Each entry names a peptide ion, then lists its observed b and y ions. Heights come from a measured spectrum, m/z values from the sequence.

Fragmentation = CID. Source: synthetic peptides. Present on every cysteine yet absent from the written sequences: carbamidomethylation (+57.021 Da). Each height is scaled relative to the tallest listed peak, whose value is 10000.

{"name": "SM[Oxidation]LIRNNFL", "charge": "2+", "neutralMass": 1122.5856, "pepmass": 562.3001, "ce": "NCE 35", "data": [[235.07,700,"b2"],[279.17,700,"y2"],[348.16,1000,"b3"],[423.22,800,"b7²⁺"],[461.24,900,"b4"],[496.75,10000,"b8²⁺"],[507.26,200,"y4"],[617.34,700,"b5"],[663.36,2000,"y5"],[731.39,300,"b6"],[776.44,1000,"y6"],[845.43,1100,"b7"],[889.53,1500,"y7"],[992.50,400,"b8"]]}

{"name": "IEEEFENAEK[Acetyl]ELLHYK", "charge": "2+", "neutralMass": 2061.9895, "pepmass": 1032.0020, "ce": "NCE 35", "data": [[310.18,1100,"y2"],[372.18,400,"b3"],[447.24,5498,"y3"],[501.22,1500,"b4"],[560.32,3000,"y4"],[586.82,300,"y9²⁺"],[631.28,400,"b10²⁺"],[643.84,200,"y10²⁺"],[648.29,700,"b5"],[673.40,3401,"y5"],[695.80,300,"b11²⁺"],[708.36,700,"y11²⁺"],[777.33,1000,"b6"],[781.90,2800,"y12²⁺"],[802.45,4700,"y6"],[846.42,3301,"y13²⁺"],[877.42,1400,"b14²⁺"],[891.37,900,"b7"],[910.94,7202,"y14²⁺"],[958.95,800,"b15²⁺"],[962.41,1899,"b8"],[972.55,6899,"y7"],[975.46,2000,"y15²⁺"],[1091.45,1100,"b9"],[1101.59,7402,"y8"],[1172.63,5200,"y9"],[1261.56,1200,"b10"],[1286.67,10000,"y10"],[1390.60,1700,"b11"],[1415.72,7300,"y11"],[1503.68,2400,"b12"],[1562.78,3601,"y12"],[1616.77,1600,"b13"],[1691.83,700,"y13"],[1753.83,3799,"b14"],[1820.87,800,"y14"],[1916.89,800,"b15"]]}

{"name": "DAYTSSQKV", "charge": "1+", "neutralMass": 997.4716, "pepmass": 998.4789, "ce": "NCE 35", "data": [[350.13,1100,"b3"],[374.24,1000,"y3"],[451.18,2700,"b4"],[461.27,2100,"y4"],[538.21,900,"b5"],[548.30,3401,"y5"],[625.25,1700,"b6"],[649.35,4600,"y6"],[753.30,3201,"b7"],[812.41,4299,"y7"],[881.40,1899,"b8"],[883.45,10000,"y8"]]}

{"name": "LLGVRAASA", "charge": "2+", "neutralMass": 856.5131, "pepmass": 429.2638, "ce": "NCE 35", "data": [[177.09,600,"y2"],[227.18,3201,"b2"],[284.20,200,"b3"],[316.18,200,"y7²⁺"],[341.22,100,"b7²⁺"],[372.72,300,"y8²⁺"],[383.27,400,"b4"],[384.74,1000,"b8²⁺"],[475.26,800,"y5"],[539.37,200,"b5"],[574.33,200,"y6"],[631.35,10000,"y7"],[681.44,1400,"b7"],[744.44,300,"y8"],[768.47,200,"b8"]]}

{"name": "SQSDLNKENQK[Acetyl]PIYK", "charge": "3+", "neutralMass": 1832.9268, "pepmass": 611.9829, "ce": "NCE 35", "data": [[216.10,800,"b2"],[303.13,200,"b3"],[310.18,100,"y2"],[418.16,100,"b4"],[466.76,200,"y7²⁺"],[508.74,100,"b9²⁺"],[520.31,600,"y4"],[531.24,200,"b5"],[572.77,400,"b10²⁺"],[595.33,800,"y9²⁺"],[652.35,700,"y10²⁺"],[657.82,300,"b11²⁺"],[690.42,500,"y5"],[708.90,700,"y11²⁺"],[762.89,100,"b13²⁺"],[766.41,2100,"y12²⁺"],[809.93,10000,"y13²⁺"],[818.48,200,"y6"],[844.42,200,"b14²⁺"],[932.52,100,"y7"]]}

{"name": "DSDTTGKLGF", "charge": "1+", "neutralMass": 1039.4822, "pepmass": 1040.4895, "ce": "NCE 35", "data": [[419.14,200,"b4"],[464.29,500,"y4"],[520.19,700,"b5"],[521.31,900,"y5"],[577.21,900,"b6"],[622.36,500,"y6"],[705.30,1801,"b7"],[723.40,1801,"y7"],[818.39,10000,"b8"],[838.43,600,"y8"],[875.41,2500,"b9"],[925.46,3000,"y9"]]}

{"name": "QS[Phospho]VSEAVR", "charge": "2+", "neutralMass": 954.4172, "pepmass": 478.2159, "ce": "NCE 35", "data": [[175.12,7300,"y1"],[274.19,3999,"y2"],[281.15,800,"y5²⁺"],[296.06,800,"b2"],[330.69,800,"y6²⁺"],[345.22,10000,"y3"],[395.13,700,"b3"],[414.19,1400,"y7²⁺"],[474.27,800,"y4"],[561.30,8398,"y5"],[611.21,1200,"b5"],[660.37,1500,"y6"],[682.24,300,"b6"],[781.31,800,"b7"],[827.37,500,"y7"]]}

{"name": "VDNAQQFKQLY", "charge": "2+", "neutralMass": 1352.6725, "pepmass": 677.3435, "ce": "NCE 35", "data": [[295.17,500,"y2"],[329.15,100,"b3"],[400.18,100,"b4"],[423.22,300,"y3"],[466.24,100,"b8²⁺"],[477.76,100,"y7²⁺"],[513.27,300,"y8²⁺"],[528.24,400,"b5"],[530.26,4399,"b9²⁺"],[551.32,700,"y4"],[570.30,200,"y9²⁺"],[586.81,10000,"b10²⁺"],[656.30,800,"b6"],[698.39,500,"y5"],[803.37,700,"b7"],[826.45,400,"y6"],[931.46,700,"b8"],[954.50,300,"y7"],[1025.54,300,"y8"],[1059.52,1700,"b9"],[1172.61,1500,"b10"]]}

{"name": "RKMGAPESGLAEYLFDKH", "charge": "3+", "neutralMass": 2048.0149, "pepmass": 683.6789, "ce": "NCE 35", "data": [[284.17,1100,"y2"],[285.20,300,"b2"],[321.18,100,"b6²⁺"],[330.18,100,"y5²⁺"],[385.70,200,"b7²⁺"],[399.20,500,"y3"],[411.71,1000,"y6²⁺"],[416.24,300,"b3"],[429.22,1700,"b8²⁺"],[457.73,700,"b9²⁺"],[473.27,700,"b4"],[476.23,500,"y7²⁺"],[511.75,1000,"y8²⁺"],[514.27,2000,"b10²⁺"],[544.30,1100,"b5"],[546.27,2000,"y4"],[549.79,1400,"b11²⁺"],[568.29,1500,"y9²⁺"],[596.80,1300,"y10²⁺"],[614.31,3701,"b12²⁺"],[640.32,2500,"y11²⁺"],[641.36,1200,"b6"],[659.35,3401,"y5"],[695.84,1200,"b13²⁺"],[704.84,400,"y12²⁺"],[752.38,2100,"b14²⁺"],[753.37,1300,"y13²⁺"],[770.40,1700,"b7"],[788.89,500,"y14²⁺"],[817.40,600,"y15²⁺"],[822.41,2800,"y6"],[825.92,1600,"b15²⁺"],[857.43,600,"b8"],[882.92,1500,"y16²⁺"],[883.43,10000,"b16²⁺"],[914.45,1000,"b9"],[946.96,1600,"y17²⁺"],[947.48,8701,"b17²⁺"],[951.46,1500,"y7"],[1022.49,2000,"y8"],[1027.54,800,"b10"],[1098.57,200,"b11"],[1135.58,200,"y9"],[1192.60,300,"y10"],[1227.61,400,"b12"],[1279.63,200,"y11"],[1390.68,200,"b13"]]}

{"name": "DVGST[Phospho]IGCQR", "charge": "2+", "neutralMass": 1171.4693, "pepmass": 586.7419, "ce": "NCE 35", "data": [[175.12,200,"y1"],[215.10,600,"b2"],[272.12,500,"b3"],[303.18,300,"y2"],[359.16,1100,"b4"],[451.18,200,"y7²⁺"],[463.21,1000,"y3"],[479.69,4399,"y8²⁺"],[520.23,10000,"y4"],[529.23,5200,"y9²⁺"],[540.17,300,"b5"],[633.31,1100,"y5"],[653.25,2100,"b6"],[710.28,200,"b7"],[814.33,700,"y6"],[901.36,400,"y7"],[958.38,1801,"y8"],[998.36,200,"b9"]]}

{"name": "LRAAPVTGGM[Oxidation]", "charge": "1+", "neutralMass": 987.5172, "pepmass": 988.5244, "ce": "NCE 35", "data": [[280.10,227,"y3"],[341.23,795,"b3"],[381.14,1364,"y4"],[412.27,2159,"b4"],[480.21,227,"y5"],[509.32,227,"b5"],[577.27,3069,"y6"],[608.39,2615,"b6"],[648.30,795,"y7"],[709.44,1818,"b7"],[719.34,341,"y8"],[766.46,1364,"b8"],[823.48,10000,"b9"],[875.44,114,"y9"]]}

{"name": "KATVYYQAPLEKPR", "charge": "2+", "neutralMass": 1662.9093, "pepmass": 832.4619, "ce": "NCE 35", "data": [[272.17,800,"y2"],[301.19,200,"b3"],[400.27,3101,"y3"],[405.75,100,"y7²⁺"],[529.31,500,"y4"],[551.31,300,"y9²⁺"],[563.32,1100,"b5"],[568.31,100,"b10²⁺"],[632.84,700,"y10²⁺"],[642.39,300,"y5"],[682.37,600,"y11²⁺"],[696.88,100,"b12²⁺"],[726.38,2000,"b6"],[732.90,3799,"y12²⁺"],[739.45,9800,"y6"],[768.41,4700,"y13²⁺"],[810.48,8599,"y7"],[854.44,1300,"b7"],[925.48,3401,"b8"],[938.54,5898,"y8"],[1022.53,300,"b9"],[1101.61,8501,"y9"],[1135.61,400,"b10"],[1264.66,10000,"b11"],[1363.74,1400,"y11"],[1392.75,1300,"b12"],[1464.78,700,"y12"],[1489.80,200,"b13"],[1535.82,500,"y13"]]}

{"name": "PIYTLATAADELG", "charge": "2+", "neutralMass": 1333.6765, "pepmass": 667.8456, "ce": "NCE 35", "data": [[374.21,612,"b3"],[433.19,1633,"y4"],[475.26,612,"b4"],[504.23,3062,"y5"],[575.27,8774,"y6"],[588.34,5511,"b5"],[659.38,8774,"b6"],[676.31,3062,"y7"],[747.35,8366,"y8"],[760.42,10000,"b7"],[831.46,3470,"b8"],[860.44,612,"y9"],[902.50,4694,"b9"],[961.48,1020,"y10"],[1017.53,612,"b10"],[1146.57,8366,"b11"]]}